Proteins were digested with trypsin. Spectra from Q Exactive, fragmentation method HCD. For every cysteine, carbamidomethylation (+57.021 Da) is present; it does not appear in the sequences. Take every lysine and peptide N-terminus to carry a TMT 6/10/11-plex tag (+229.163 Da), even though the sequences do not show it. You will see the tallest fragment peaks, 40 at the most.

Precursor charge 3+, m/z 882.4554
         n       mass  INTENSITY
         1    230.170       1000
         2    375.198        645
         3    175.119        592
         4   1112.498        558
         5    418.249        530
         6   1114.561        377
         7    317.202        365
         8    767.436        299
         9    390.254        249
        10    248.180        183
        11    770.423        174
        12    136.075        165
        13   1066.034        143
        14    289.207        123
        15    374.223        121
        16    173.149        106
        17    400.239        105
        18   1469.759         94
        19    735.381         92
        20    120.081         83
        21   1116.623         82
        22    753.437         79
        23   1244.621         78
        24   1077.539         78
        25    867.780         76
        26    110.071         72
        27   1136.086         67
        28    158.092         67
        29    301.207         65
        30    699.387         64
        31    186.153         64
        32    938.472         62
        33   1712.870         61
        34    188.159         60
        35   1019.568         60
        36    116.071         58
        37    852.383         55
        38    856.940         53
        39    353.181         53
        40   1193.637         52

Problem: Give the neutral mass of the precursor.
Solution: 2644.344 Da; that is (m/z − 1.00728) times 3.

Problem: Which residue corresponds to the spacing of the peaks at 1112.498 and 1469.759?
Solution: Subtraction gives 357.261, which matches the residue mass of lysine (K) with a TMT 6/10/11-plex tag (357.258).

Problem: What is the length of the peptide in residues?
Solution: It has 20 residues.

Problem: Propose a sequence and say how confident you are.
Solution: STPPSAYGSVKPYTNFDAER (near certain, 99%)

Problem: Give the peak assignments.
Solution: 120.081 = imm(F); 136.075 = imm(Y); 158.092 = y1-NH3; 175.119 = y1; 230.170 = tag ion; 289.207 = a1; 317.202 = b1; 353.181 = int. PPSA; 375.198 = y3; 390.254 = a2; 400.239 = b2-H2O; 418.249 = b2; 699.387 = b5; 735.381 = y10^2; 767.436 = b11^2; 770.423 = b6; 852.383 = y7; 856.940 = y13^2; 938.472 = y14^2; 1066.034 = y17^2; 1077.539 = b9; 1112.498 = y9; 1114.561 = y18^2; 1136.086 = b17^2; 1469.759 = y10; 1712.870 = y13

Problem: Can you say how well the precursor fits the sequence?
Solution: Using the theoretical m/z of 882.4586, one obtains an error of -3.6 ppm.

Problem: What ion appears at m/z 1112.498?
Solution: m/z 1112.498 is due to y9, that is, the last 9 residues (PYTNFDAER), charge 1+.

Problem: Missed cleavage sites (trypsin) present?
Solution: Missed cleavages: none.

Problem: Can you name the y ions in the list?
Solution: y1, y3, y7, y9, y10, y13, y14, y17 and y18.